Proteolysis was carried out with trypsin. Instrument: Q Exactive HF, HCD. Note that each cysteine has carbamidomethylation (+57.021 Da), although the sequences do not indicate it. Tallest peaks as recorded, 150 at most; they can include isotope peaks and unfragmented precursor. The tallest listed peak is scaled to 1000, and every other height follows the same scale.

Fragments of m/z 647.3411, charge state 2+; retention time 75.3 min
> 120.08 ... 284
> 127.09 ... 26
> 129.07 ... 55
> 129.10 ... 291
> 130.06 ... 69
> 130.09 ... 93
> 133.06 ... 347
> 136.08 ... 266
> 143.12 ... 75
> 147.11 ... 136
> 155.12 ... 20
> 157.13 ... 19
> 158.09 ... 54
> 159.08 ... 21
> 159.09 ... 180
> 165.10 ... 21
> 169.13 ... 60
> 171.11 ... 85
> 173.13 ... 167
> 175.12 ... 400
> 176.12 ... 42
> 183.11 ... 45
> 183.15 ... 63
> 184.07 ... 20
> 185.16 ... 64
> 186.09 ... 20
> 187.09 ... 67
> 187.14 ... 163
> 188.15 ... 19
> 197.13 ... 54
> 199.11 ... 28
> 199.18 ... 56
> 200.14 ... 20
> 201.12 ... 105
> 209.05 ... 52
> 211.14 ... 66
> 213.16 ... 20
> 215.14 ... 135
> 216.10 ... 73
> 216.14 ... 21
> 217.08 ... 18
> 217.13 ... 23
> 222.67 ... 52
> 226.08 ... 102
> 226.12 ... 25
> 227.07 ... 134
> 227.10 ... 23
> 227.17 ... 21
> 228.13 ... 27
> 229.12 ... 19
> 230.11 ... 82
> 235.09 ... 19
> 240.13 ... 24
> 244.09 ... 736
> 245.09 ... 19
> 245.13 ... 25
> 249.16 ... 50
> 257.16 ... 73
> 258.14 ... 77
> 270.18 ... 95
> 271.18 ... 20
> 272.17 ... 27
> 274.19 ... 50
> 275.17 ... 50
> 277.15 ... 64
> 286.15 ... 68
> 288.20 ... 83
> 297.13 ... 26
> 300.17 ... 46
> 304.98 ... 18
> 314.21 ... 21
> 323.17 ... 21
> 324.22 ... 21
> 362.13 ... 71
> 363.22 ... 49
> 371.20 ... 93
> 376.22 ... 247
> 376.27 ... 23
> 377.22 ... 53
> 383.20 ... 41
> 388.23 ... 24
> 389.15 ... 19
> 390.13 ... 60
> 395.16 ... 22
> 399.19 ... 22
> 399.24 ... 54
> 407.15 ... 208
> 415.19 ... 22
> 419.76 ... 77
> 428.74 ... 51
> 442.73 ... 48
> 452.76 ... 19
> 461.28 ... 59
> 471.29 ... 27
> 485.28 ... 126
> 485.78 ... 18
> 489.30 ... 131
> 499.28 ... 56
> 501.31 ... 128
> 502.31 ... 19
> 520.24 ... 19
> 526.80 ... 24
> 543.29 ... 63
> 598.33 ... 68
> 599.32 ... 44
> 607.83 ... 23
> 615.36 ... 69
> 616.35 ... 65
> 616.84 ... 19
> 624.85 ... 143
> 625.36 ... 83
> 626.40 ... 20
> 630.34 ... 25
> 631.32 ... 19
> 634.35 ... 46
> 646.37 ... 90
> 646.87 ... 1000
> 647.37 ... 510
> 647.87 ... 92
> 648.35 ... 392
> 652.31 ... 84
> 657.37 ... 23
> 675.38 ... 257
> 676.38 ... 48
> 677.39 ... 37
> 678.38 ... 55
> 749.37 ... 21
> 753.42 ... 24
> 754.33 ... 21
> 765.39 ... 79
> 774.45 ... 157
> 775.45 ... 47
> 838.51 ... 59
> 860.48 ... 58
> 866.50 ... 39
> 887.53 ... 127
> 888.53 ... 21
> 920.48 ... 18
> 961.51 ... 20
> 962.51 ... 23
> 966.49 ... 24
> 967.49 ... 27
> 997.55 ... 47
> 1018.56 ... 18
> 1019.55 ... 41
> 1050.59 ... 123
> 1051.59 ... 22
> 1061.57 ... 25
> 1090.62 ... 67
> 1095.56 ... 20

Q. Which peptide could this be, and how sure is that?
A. DQYLVWLTQK (0.99)

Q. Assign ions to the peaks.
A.
- 244.09: b2
- 129.10: y1-H2O
- 136.08: immonium Y
- 675.38: y5
- 376.22: y3
- 407.15: b3
- 159.09: immonium W
- 774.45: y6
- 147.11: y1
- 227.07: b2-NH3
- 489.30: y4
- 887.53: y7
- 1050.59: y8
- 226.08: b2-H2O
- 130.09: y1-NH3
- 258.14: y2-NH3
- 216.10: a2
- 257.16: y2-H2O
- 390.13: b3-NH3
- 399.24: internal LVW
- 377.22: y3 M+1
- 275.17: y2
- 676.38: y5 M+1
- 775.45: y6 M+1
- 677.39: y5 M+2
- 471.29: y4-H2O
- 657.37: y5-H2O
- 1051.59: y8 M+1
- 888.53: y7 M+1
- 389.15: b3-H2O
- 245.09: b2 M+1
- 520.24: b4

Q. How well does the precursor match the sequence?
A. m/z (calc) = 647.3455; error = -6.8 ppm.

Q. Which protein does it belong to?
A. Phosphatidylinositol 3-kinase regulatory subunit beta (Pik3r2, O08908), residues 569 to 578.

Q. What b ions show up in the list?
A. b2, b3 and b4.